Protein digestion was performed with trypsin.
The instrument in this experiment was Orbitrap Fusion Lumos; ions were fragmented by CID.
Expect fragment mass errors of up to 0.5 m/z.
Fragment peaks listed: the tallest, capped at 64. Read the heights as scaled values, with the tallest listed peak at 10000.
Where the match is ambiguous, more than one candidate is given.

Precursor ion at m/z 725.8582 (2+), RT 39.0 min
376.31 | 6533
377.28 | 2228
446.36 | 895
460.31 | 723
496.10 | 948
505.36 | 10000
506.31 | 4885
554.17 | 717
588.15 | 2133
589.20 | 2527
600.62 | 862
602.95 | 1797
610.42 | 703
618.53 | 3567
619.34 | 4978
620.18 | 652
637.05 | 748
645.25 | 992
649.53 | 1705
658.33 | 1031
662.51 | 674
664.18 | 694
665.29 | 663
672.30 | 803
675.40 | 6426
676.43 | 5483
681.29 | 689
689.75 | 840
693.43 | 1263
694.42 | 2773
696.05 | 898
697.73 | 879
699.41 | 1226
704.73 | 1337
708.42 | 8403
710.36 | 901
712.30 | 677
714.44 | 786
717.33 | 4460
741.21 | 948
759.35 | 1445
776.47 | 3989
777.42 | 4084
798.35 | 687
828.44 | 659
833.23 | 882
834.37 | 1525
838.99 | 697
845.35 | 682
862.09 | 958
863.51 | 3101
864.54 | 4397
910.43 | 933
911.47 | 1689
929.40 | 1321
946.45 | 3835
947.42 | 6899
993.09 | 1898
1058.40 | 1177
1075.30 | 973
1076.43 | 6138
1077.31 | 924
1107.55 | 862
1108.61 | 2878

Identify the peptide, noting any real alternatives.
DVEDESTGLEK(tmt)
Chance of being right: 0.99

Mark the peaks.
505.36 y(2), 376.31 y(1), 675.40 y(4), 776.47 y(5), 946.45 b(9), 618.53 y(3), 863.51 y(6), 377.28 y(1) M+1, 588.15 b(5), 833.23 b(8), 1107.55 y(8)

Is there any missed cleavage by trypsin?
No missed cleavages.